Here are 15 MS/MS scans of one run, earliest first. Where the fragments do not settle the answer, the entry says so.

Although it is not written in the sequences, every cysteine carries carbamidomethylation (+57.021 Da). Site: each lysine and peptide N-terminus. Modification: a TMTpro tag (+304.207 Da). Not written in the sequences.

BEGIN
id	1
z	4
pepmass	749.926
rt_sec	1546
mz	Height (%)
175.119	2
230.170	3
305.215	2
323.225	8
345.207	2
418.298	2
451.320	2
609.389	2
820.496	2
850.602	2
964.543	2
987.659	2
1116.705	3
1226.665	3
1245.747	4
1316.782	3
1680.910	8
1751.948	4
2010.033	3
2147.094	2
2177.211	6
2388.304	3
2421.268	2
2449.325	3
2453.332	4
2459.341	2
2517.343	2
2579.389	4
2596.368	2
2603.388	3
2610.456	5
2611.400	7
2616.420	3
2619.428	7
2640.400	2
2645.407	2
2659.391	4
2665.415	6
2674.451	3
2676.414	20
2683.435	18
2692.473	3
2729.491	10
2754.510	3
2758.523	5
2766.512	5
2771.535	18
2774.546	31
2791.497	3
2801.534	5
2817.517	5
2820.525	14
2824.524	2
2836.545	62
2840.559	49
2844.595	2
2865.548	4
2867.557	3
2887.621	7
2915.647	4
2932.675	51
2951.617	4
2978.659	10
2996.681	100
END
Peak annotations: 451.320 is y(1) +K, 609.389 is y(3) +AS, 1680.910 is y(13), 1751.948 is y(14) +A, 2010.033 is y(16) +EE, 2147.094 is y(17) +H, 2579.389 is y(18) +K, 418.298 is b(1) +I, 850.602 is b(2) +K, 987.659 is b(3) +H, 1116.705 is b(4) +E, 1245.747 is b(5) +E, 1316.782 is b(6) +A, 2177.211 is b(14), 2388.304 is b(16) +PN, 2459.341 is b(17) +A, 2996.681 is precursor, 305.215 is whole tag
Candidates, best first:
#1 IKHEEAPGHRPTTNPNASK (prob. 90%)
Modified residues: only the fixed ones; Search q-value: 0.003; Measured neutral mass: 2995.675 Da

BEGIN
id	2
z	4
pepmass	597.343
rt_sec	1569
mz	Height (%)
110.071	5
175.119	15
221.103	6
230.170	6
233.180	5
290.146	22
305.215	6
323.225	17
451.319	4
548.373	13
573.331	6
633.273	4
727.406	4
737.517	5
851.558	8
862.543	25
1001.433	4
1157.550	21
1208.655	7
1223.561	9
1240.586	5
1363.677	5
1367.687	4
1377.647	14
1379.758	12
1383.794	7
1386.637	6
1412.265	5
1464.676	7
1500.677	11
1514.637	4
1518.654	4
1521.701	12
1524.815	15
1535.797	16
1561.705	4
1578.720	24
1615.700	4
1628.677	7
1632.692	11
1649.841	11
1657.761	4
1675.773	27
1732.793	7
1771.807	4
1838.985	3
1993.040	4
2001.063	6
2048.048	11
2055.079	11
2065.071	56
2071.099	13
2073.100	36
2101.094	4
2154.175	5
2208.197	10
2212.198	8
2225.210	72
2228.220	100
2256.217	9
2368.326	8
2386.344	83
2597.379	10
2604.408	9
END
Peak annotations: 451.319 is y(1) +K, 548.373 is y(2) +P, 862.543 is y(5) +TGR, 1208.655 is y(9), 1535.797 is y(12) +PTE, 1649.841 is y(13) +N, 737.517 is b(1) +K, 851.558 is b(2) +N, 1524.815 is b(9), 1838.985 is b(12) +TGR, 2386.344 is precursor, 305.215 is whole tag
Candidates, best first:
#1 KNPTESSGN(+0.98)TGRPK (prob. 70%)
Measured neutral mass: 2385.343 Da

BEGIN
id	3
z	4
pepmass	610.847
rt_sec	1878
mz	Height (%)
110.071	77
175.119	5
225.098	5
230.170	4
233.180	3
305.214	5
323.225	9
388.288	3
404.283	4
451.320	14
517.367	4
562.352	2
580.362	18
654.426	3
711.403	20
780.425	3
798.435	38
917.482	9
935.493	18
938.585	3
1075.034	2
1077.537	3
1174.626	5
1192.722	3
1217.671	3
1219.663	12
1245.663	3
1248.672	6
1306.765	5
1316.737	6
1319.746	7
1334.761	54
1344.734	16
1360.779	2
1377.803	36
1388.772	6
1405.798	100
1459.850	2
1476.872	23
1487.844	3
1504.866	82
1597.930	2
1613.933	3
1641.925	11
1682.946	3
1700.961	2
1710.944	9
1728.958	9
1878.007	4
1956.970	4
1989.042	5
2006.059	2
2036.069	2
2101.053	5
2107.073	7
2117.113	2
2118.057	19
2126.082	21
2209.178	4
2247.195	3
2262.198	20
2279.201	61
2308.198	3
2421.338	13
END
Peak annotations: 451.320 is y(1) +K, 580.362 is y(2) +E, 711.403 is y(3) +M, 798.435 is y(4) +S, 935.493 is y(5) +H, 2036.069 is y(15), 404.283 is b(1) +V, 517.367 is b(2) +L, 654.426 is b(3) +H, 938.585 is b(5) +QR, 1334.761 is b(9), 1405.798 is b(10) +A, 1504.866 is b(11) +V, 1641.925 is b(12) +H, 1728.958 is b(13) +S, 1989.042 is b(15) +ME, 562.352 is y(2)-H2O, 780.425 is y(4)-H2O, 917.482 is y(5)-H2O, 1388.772 is b(10)-NH3, 1487.844 is b(11)-NH3, 1710.944 is b(13)-H2O, 1306.765 is a(9), 1377.803 is a(10), 1476.872 is a(11), 1613.933 is a(12), 1700.961 is a(13), 225.098 is internal HS, 110.071 is H immonium, 305.214 is whole tag
Candidates, best first:
#1 VLHQRPNANAVHSMEK via the M+1 peak (prob. 99%)
Modified residues: only the fixed ones; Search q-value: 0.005; Measured neutral mass: 2439.359 Da (M+1 peak)

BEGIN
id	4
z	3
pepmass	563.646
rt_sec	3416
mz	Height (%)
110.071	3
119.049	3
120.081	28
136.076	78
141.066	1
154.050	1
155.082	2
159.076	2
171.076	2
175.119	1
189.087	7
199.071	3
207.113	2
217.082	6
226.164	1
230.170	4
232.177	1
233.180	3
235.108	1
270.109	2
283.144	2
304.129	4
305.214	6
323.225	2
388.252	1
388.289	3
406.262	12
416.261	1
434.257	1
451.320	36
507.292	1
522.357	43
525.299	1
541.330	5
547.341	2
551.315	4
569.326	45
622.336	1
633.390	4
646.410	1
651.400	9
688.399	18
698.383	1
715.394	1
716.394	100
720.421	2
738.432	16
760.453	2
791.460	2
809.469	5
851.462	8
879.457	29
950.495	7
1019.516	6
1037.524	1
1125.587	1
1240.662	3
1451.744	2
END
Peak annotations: 451.320 is y(1) +K, 226.164 is y(1) 2+, 522.357 is y(2) +A, 651.400 is y(3) +E, 738.432 is y(4) +S, 809.469 is y(5) +A, 406.262 is b(1) +T, 569.326 is b(2) +Y, 716.394 is b(3) +F, 879.457 is b(4) +Y, 950.495 is b(5) +A, 1037.524 is b(6) +S, 633.390 is y(3)-H2O, 720.421 is y(4)-H2O, 791.460 is y(5)-H2O, 551.315 is b(2)-H2O, 698.383 is b(3)-H2O, 1019.516 is b(6)-H2O, 541.330 is a(2), 688.399 is a(3), 851.462 is a(4), 141.066 is internal AS-H2O, 159.076 is internal AS, 189.087 is internal SE-CO, 199.071 is internal SE-H2O, 207.113 is internal YA-CO, 217.082 is internal SE, 235.108 is internal YA, 120.081 is F immonium, 136.076 is Y immonium, 305.214 is whole tag
Candidates, best first:
#1 TYFYASEAK via the M+1 peak (prob. 99%)
Modified residues: only the fixed ones; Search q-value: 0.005; Measured neutral mass: 1687.916 Da (M+1 peak)

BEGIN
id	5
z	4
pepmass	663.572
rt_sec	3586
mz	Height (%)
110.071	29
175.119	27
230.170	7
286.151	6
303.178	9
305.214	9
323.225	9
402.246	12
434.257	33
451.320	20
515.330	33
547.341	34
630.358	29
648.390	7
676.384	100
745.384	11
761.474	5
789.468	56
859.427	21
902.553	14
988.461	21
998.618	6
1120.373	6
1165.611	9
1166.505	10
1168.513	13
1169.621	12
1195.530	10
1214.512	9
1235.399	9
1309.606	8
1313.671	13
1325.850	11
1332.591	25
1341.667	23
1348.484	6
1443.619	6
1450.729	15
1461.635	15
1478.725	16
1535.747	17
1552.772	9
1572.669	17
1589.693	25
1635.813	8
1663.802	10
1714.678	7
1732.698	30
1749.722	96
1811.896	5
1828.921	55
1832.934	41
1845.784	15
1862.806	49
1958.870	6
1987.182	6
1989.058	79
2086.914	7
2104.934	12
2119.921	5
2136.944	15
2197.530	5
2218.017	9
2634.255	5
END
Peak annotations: 175.119 is y(1) +R, 303.178 is y(2) +Q, 402.246 is y(3) +V, 515.330 is y(4) +L, 630.358 is y(5) +D, 745.384 is y(6) +D, 859.427 is y(7) +N, 988.461 is y(8) +E, 1461.635 is y(12), 1589.693 is y(13) +Q, 1749.722 is y(14) +C, 1862.806 is y(15) +L, 2104.934 is y(17) +EL, 2218.017 is y(18) +I, 434.257 is b(1) +E, 547.341 is b(2) +I, 676.384 is b(3) +E, 789.468 is b(4) +L, 902.553 is b(5) +L, 1341.667 is b(8) +CQE(+21.98), 1478.725 is b(9) +H, 1535.747 is b(10) +G, 1663.802 is b(11) +Q, 2136.944 is b(15), 286.151 is y(2)-NH3, 1443.619 is y(12)-H2O, 1572.669 is y(13)-NH3, 1732.698 is y(14)-NH3, 1845.784 is y(15)-NH3, 1958.870 is y(16)-NH3, 2086.914 is y(17)-H2O, 2119.921 is b(15)-NH3, 648.390 is a(3), 761.474 is a(4), 1313.671 is a(8), 1450.729 is a(9), 1635.813 is a(11), 110.071 is H immonium, 305.214 is whole tag
Candidates, best first:
#1 EIELLCQEHGQENDDLVQR plus a sodium ion in place of a proton (+21.982 Da), site not determined (prob. 90%)
Measured neutral mass: 2650.259 Da

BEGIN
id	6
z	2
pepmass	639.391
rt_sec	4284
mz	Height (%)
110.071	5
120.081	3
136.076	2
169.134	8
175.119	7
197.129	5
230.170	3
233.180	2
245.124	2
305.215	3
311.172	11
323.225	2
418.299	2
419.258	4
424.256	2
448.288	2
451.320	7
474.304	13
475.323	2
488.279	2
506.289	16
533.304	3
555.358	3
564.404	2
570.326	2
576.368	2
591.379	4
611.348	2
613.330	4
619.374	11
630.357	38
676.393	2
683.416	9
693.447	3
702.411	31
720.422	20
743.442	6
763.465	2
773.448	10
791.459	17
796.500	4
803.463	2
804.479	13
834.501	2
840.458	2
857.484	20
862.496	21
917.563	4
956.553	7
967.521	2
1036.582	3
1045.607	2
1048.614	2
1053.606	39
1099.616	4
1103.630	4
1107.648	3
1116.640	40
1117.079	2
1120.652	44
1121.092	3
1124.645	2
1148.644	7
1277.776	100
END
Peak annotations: 175.119 is y(1) +R, 474.304 is y(4) +LVS, 702.411 is y(6) +LD, 803.463 is y(7) +T, 475.323 is b(2) +GI, 576.368 is b(3) +T, 804.479 is b(5) +LD, 917.563 is b(6) +L, 245.124 is y(2)-NH3, 1277.776 is precursor, 305.215 is whole tag
Candidates, best first:
#1 GITLDLVSR (prob. 65%)
Measured neutral mass: 1276.767 Da

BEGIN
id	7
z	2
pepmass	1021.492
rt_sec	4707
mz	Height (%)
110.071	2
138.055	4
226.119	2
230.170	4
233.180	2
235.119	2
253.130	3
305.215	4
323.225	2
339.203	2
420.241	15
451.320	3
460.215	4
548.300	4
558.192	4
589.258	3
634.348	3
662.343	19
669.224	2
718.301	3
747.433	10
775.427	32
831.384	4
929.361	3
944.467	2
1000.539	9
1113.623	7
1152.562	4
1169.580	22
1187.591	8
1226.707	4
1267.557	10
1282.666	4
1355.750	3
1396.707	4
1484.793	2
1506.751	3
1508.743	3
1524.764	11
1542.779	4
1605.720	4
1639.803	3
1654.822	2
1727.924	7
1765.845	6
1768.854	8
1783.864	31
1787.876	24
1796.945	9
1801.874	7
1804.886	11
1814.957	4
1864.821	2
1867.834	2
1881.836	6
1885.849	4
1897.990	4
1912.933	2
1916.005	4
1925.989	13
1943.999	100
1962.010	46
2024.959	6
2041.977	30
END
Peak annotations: 558.192 is y(4), 929.361 is y(7) +LEE, 1267.557 is y(10) +PQI, 420.241 is b(1) +D, 548.300 is b(2) +Q, 662.343 is b(3) +N, 775.427 is b(4) +L, 1000.539 is b(6) +PQ, 1113.623 is b(7) +I, 1226.707 is b(8) +L, 1355.750 is b(9) +E, 1484.793 is b(10) +E, 1727.924 is b(12) +SR, 460.215 is y(4)-H3PO4, 589.258 is y(5)-H3PO4, 669.224 is y(5)-H2O, 718.301 is y(6)-H3PO4, 831.384 is y(7)-H3PO4, 944.467 is y(8)-H3PO4, 1169.580 is y(10)-H3PO4, 1282.666 is y(11)-H3PO4, 1396.707 is y(12)-H3PO4, 1524.764 is y(13)-H3PO4, 1605.720 is y(13)-NH3, 1796.945 is b(13)-H3PO4, 634.348 is a(3), 747.433 is a(4), 2041.977 is precursor, 339.203 is internal LPQ, 305.215 is whole tag
Candidates, best first:
#1 DQNLPQILEESRS(+79.97)E (prob. 90%)
#2 DQNLPQILEES(+79.97)RSE (prob. 5%)
The site of the modification is ambiguous.
Modified residues: phosphorylation on S13; Measured neutral mass: 2040.969 Da

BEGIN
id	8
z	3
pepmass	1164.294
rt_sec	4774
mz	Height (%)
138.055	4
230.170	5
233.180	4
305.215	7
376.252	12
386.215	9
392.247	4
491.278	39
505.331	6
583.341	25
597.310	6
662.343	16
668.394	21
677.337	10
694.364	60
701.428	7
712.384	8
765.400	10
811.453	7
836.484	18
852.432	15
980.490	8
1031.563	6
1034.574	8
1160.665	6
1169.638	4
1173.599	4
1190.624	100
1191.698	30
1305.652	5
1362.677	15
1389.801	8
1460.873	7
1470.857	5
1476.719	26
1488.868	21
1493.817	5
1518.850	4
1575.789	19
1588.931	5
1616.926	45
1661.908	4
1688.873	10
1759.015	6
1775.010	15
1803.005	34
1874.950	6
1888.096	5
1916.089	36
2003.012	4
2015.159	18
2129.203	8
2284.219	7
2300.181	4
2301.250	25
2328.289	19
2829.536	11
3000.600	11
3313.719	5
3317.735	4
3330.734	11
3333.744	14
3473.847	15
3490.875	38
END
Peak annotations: 386.215 is y(3) +PNR, 597.310 is y(5) +PN, 694.364 is y(6) +P, 765.400 is y(7) +A, 852.432 is y(8) +S, 980.490 is y(9) +Q, 1190.624 is y(11) +PL, 1305.652 is y(12) +D, 1362.677 is y(13) +G, 1476.719 is y(14) +N, 1575.789 is y(15) +V, 1688.873 is y(16) +L, 1874.950 is y(17) +W, 2003.012 is y(18) +Q, 2300.181 is y(21) +PTV, 2829.536 is y(23) +PK, 3000.600 is y(25) +GN, 376.252 is b(1) +A, 491.278 is b(2) +N(+0.98), 662.343 is b(4) +GN, 1191.698 is b(6) +PK, 1389.801 is b(8) +PT, 1488.868 is b(9) +V, 1616.926 is b(10) +Q, 1803.005 is b(11) +W, 1916.089 is b(12) +L, 2015.159 is b(13) +V, 2129.203 is b(14) +N, 2301.250 is b(16) +GD, 677.337 is y(6)-NH3, 1173.599 is y(11)-NH3, 1470.857 is b(9)-H2O, 2284.219 is b(16)-NH3, 1460.873 is a(9), 1588.931 is a(10), 1775.010 is a(11), 1888.096 is a(12), 3490.875 is precursor, 701.428 is internal GNPK, 305.215 is whole tag
Candidates, best first:
#1 AN(+0.98)GNPKPTVQWLVNGDPLQSAPPNPNR (prob. 99%)
Modified residues: deamidation on N2; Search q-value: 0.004; Measured neutral mass: 3489.860 Da

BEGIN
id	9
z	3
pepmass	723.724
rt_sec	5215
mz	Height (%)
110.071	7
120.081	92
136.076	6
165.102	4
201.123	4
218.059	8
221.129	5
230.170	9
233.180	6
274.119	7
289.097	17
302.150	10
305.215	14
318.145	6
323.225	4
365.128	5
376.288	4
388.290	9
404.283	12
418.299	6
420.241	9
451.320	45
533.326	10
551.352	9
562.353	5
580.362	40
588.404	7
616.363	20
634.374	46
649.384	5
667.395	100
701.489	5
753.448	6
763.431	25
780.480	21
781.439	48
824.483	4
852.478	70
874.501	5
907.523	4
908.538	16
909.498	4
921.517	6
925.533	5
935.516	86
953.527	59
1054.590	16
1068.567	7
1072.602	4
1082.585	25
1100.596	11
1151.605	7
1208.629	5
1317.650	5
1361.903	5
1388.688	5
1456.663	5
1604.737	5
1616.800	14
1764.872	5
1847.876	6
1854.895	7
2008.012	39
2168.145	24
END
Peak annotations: 451.320 is y(1) +K, 580.362 is y(2) +E, 667.395 is y(3) +S, 780.480 is y(4) +I, 908.538 is y(6) +GA, 1068.567 is y(7) +C, 420.241 is b(1) +D, 533.326 is b(2) +L, 634.374 is b(3) +T, 781.439 is b(4) +F, 852.478 is b(5) +A, 953.527 is b(6) +T, 1100.596 is b(7) +F, 1317.650 is b(9) +CG, 1388.688 is b(10) +A, 562.353 is y(2)-H2O, 649.384 is y(3)-H2O, 616.363 is b(3)-H2O, 763.431 is b(4)-H2O, 935.516 is b(6)-H2O, 1082.585 is b(7)-H2O, 753.448 is a(4), 824.483 is a(5), 925.533 is a(6), 1072.602 is a(7), 2168.145 is precursor, 201.123 is internal IS, 218.059 is internal CG, 289.097 is internal CGA, 365.128 is internal FCG, 120.081 is F immonium, 305.215 is whole tag
Candidates, best first:
#1 DLTFATFCGAISEK via the M+1 peak (prob. 99%)
Modified residues: only the fixed ones; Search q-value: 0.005; Measured neutral mass: 2168.150 Da (M+1 peak)

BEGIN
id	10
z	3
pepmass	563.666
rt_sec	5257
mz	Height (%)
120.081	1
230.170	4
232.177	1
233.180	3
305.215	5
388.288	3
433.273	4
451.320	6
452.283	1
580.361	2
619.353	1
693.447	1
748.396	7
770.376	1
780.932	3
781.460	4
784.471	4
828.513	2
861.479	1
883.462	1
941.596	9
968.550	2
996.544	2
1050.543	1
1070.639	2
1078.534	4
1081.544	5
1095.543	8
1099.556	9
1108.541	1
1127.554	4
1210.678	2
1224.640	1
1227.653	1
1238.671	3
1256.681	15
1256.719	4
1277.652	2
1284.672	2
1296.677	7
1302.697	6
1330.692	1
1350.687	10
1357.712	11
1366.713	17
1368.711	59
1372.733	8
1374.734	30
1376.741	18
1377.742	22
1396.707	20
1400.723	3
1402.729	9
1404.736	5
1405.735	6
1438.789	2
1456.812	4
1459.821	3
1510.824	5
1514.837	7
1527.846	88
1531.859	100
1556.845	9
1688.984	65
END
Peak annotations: none made
Candidates, best first: no confident match
Measured neutral mass: 1687.976 Da

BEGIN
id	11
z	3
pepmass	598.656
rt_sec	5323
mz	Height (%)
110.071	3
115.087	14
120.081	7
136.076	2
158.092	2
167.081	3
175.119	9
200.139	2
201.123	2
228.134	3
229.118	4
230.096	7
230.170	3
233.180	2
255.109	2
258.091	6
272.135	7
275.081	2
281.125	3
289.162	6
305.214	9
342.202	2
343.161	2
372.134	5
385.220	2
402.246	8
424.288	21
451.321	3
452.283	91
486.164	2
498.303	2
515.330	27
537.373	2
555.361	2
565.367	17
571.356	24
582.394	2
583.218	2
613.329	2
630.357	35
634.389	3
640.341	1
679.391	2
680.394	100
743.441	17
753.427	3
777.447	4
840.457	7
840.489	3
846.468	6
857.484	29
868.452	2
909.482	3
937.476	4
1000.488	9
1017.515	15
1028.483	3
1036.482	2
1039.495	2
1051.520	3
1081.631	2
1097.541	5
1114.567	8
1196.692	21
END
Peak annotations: 175.119 is y(1) +R, 289.162 is y(2) +N, 402.246 is y(3) +I, 515.330 is y(4) +L, 630.357 is y(5) +D, 743.441 is y(6) +L, 857.484 is y(7) +N, 1017.515 is y(8) +C, 1114.567 is y(9) +P, 452.283 is b(1) +F, 565.367 is b(2) +L, 680.394 is b(3) +D, 777.447 is b(4) +P, 937.476 is b(5) +C, 1051.520 is b(6) +N, 158.092 is y(1)-NH3, 272.135 is y(2)-NH3, 385.220 is y(3)-NH3, 498.303 is y(4)-NH3, 613.329 is y(5)-NH3, 840.457 is y(7)-NH3, 1000.488 is y(8)-NH3, 1097.541 is y(9)-NH3, 424.288 is a(1), 537.373 is a(2), 909.482 is a(5), 200.139 is internal NL-CO, 201.123 is internal LD-CO, 228.134 is internal NL, 229.118 is internal LD, 230.096 is internal PC-CO, 258.091 is internal PC, 275.081 is internal CN, 342.202 is internal LDL, 343.161 is internal NLD, 372.134 is internal PCN, 120.081 is F immonium, 305.214 is whole tag
Candidates, best first:
#1 FLDPCNLDLINR (prob. 99%)
Modified residues: only the fixed ones; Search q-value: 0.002; Measured neutral mass: 1792.946 Da

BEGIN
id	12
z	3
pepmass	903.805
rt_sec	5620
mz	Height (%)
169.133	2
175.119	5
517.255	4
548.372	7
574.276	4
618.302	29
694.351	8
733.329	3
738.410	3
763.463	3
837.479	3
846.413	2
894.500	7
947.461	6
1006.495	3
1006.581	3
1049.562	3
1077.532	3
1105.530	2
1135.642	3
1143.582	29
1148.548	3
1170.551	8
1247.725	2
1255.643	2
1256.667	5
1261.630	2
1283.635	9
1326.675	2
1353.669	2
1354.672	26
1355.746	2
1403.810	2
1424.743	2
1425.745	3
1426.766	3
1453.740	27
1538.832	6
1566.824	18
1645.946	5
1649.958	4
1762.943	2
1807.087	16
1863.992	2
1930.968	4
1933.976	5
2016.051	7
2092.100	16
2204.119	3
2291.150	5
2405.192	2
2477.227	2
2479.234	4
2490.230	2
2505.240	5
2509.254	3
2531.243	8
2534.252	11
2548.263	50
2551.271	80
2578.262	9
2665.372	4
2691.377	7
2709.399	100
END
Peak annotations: none made
Candidates, best first: no reliable match
Measured neutral mass: 2708.393 Da

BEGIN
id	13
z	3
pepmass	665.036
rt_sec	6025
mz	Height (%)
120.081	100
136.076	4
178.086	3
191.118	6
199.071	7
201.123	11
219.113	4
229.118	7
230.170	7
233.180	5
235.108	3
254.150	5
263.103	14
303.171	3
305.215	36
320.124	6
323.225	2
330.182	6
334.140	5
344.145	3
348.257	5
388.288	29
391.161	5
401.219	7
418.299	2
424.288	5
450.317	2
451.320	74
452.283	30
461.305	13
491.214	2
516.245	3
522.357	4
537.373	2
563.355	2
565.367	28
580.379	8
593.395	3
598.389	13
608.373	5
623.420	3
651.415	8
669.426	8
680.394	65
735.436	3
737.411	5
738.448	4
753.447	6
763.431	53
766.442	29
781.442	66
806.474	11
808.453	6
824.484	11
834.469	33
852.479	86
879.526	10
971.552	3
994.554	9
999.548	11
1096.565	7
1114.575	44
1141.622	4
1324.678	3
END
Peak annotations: 451.320 is y(1) +K, 598.389 is y(2) +F, 669.426 is y(3) +A, 766.442 is y(4) +D(-18.01), 879.526 is y(5) +L, 994.554 is y(6) +D, 1141.622 is y(7) +F, 452.283 is b(1) +F, 565.367 is b(2) +L, 680.394 is b(3) +D, 781.442 is b(4) +T, 852.479 is b(5) +A, 999.548 is b(6) +F, 1114.575 is b(7) +D, 1324.678 is b(9) +LD(-18.01), 580.379 is y(2)-H2O, 651.415 is y(3)-H2O, 763.431 is b(4)-H2O, 834.469 is b(5)-H2O, 1096.565 is b(7)-H2O, 424.288 is a(1), 537.373 is a(2), 753.447 is a(4), 824.484 is a(5), 971.552 is a(6), 191.118 is internal AF-CO, 201.123 is internal LD-CO, 219.113 is internal AF, 229.118 is internal LD, 235.108 is internal FD-CO, 263.103 is internal FD, 334.140 is internal AFD, 120.081 is F immonium, 305.215 is whole tag
Candidates, best first:
#1 FLDTAFDLD(-18.01)AFK (prob. 90%)
Modified residues: dehydration on D9; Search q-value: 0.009; Measured neutral mass: 1992.086 Da

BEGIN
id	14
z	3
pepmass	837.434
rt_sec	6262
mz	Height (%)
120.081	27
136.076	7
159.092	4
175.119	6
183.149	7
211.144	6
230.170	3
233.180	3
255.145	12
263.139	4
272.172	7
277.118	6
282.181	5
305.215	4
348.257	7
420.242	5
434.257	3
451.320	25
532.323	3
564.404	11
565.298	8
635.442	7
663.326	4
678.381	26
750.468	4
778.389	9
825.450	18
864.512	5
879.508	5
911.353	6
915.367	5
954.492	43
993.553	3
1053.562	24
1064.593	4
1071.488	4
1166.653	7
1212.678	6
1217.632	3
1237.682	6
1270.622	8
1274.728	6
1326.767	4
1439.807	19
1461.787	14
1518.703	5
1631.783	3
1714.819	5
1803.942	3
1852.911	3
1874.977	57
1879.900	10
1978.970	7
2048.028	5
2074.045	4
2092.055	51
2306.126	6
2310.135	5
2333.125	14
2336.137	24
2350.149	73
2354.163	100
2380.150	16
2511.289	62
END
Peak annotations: 175.119 is y(1) +R, 272.172 is y(2) +P, 532.323 is y(4) +LF, 879.508 is y(7) +TFV, 1212.678 is y(10) +GYI, 1439.807 is y(12) +NI, 1803.942 is y(16), 1874.977 is y(17) +A, 420.242 is b(1) +D, 778.389 is b(5), 1071.488 is b(8) +VGD(+21.98), 1518.703 is b(12), 1631.783 is b(13) +I, 1879.900 is b(15) +TF, 1978.970 is b(16) +V, 2092.055 is b(17) +L, 255.145 is y(2)-NH3, 1714.819 is b(14)-H2O, 2074.045 is b(17)-H2O, 120.081 is F immonium, 136.076 is Y immonium, 305.215 is whole tag
Candidates, best first:
#1 DTDAAVGDNIGYITFVLFPR and a sodium ion in place of a proton (+21.982 Da), position not fixed by the fragments (prob. 90%)
Measured neutral mass: 2509.280 Da

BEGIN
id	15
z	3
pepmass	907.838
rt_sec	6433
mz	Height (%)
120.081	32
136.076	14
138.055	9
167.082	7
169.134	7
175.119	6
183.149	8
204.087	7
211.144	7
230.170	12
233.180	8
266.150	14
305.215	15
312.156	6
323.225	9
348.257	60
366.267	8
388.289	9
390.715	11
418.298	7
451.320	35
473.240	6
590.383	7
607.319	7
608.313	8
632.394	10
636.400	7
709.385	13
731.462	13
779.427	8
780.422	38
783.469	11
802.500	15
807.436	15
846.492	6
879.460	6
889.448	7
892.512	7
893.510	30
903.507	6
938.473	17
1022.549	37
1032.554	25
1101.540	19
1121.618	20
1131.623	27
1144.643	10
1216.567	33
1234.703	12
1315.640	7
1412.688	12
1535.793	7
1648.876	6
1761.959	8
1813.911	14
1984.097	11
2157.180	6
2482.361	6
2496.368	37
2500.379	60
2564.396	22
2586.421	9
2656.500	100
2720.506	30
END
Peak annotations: 451.320 is y(1) +K, 636.400 is y(3) +AN, 783.469 is y(4) +F, 1022.549 is y(15) 2+, 1535.793 is b(11)-CH4SO, 1648.876 is b(12)-CH4SO, 1761.959 is b(13)-CH4SO, 120.081 is F immonium, 305.215 is whole tag
Candidates, best first:
#1 M(+15.99)LLEDELQDAVLLLFANK + a sodium ion in place of a proton (+21.982 Da) (site open) (prob. 30%)
#2 M(+15.99)VGGCQTKSILEYLRAGGR via the M+1 peak (prob. 5%)
More than one sequence is compatible with the scan.
Measured neutral mass: 2720.492 Da

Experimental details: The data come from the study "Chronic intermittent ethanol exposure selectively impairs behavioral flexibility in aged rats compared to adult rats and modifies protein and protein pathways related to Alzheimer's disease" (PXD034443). organism=Rattus norvegicus. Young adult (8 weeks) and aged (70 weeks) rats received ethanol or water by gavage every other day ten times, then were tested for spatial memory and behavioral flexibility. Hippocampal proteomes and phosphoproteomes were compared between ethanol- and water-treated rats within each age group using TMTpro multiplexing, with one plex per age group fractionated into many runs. Conditions of this sample: material: hippocampus; time: aged (70 weeks old at start); tmt mix: ethanol gavage and water gavage rats; fraction: 9. Digested with trypsin. Which instrument? Q Exactive HF.